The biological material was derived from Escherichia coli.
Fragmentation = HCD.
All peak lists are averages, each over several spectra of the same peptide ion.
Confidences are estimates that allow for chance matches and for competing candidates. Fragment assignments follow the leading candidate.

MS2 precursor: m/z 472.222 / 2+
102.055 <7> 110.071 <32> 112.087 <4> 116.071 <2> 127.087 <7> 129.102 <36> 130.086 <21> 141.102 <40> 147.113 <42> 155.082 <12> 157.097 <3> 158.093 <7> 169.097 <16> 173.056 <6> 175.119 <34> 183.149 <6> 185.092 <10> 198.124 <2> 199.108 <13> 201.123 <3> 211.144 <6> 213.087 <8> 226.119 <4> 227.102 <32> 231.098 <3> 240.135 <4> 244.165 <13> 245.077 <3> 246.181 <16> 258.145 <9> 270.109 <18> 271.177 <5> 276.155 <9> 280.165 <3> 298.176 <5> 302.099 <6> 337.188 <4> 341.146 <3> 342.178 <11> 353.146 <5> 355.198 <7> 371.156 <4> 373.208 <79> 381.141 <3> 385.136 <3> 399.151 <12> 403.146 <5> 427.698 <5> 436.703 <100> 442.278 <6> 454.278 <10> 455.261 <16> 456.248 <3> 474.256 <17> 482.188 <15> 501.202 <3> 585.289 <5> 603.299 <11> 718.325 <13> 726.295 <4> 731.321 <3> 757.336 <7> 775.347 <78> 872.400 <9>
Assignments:
147.11  y1 +K
276.16  y2 +E
373.21  y3 +P
474.26  y4 +T
603.30  y5 +E
718.33  y6 +D
775.35  y7 +G
872.40  y8 +P
436.70  y8++
169.10  b2 +AP
226.12  b3 +G
341.15  b4 +D
129.10  y1-H2O
130.09  y1-NH3
258.15  y2-H2O
355.20  y3-H2O
456.25  y4-H2O
585.29  y5-H2O
757.34  y7-H2O
427.70  y8-H2O++
141.10  a2
198.12  a3
127.09  internal PG-CO
155.08  internal PG
173.06  internal GD
199.11  internal TP
213.09  internal ET-H2O
227.10  internal PE
231.10  internal ET
245.08  internal DE
270.11  internal PGD
302.10  internal GDE
399.15  internal PGDE
403.15  internal GDET
102.06  imm(E)
Interpretation: APGDETPEK
Assignment confidence: 0.99
PTMs: none
Bond coverage: 8 of 8
From protein: Uncharacterized tRNA/rRNA methyltransferase YfiF (yfiF, P0AGJ5)
Protein's organism: Escherichia coli